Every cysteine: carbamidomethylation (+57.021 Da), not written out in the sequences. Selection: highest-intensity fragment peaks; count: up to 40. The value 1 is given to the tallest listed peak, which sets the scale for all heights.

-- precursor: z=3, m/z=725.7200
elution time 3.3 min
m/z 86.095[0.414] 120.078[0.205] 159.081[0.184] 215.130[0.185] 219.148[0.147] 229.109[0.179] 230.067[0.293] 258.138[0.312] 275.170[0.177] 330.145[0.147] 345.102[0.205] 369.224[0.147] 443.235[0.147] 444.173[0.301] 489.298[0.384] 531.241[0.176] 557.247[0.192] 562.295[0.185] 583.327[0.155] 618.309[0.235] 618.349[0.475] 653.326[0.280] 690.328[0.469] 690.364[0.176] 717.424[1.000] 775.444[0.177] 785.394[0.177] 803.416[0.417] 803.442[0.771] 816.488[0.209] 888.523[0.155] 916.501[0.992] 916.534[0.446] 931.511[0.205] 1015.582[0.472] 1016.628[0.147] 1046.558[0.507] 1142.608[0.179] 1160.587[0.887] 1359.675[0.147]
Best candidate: KGDFLELLVNDDVVETIQK
Estimated probability: 99%
PTMs: none; Elemental formula: C97H159N23O33; Monoisotopic mass: 2174.1471 Da; Precursor mass error: -4.1 ppm; Matched intensity: 55%; Observed mass: 2174.138 Da
What each peak is: 86.10: immonium L/I, 120.08: immonium F, 275.17: y2, 345.10: NDD internal, 444.17: VNDD internal, 489.30: y4, 618.35: y5, 717.42: y6, 803.44: b7, 816.49: y7, 888.52: a8, 916.50: b8, 931.51: y8, 1015.58: b9, 1160.59: y10, 1359.68: b12

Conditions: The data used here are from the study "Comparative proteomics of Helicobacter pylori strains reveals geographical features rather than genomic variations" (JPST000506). Recorded for this sample: organism: Helicobacter pylori. Proteins were cut into peptides with trypsin.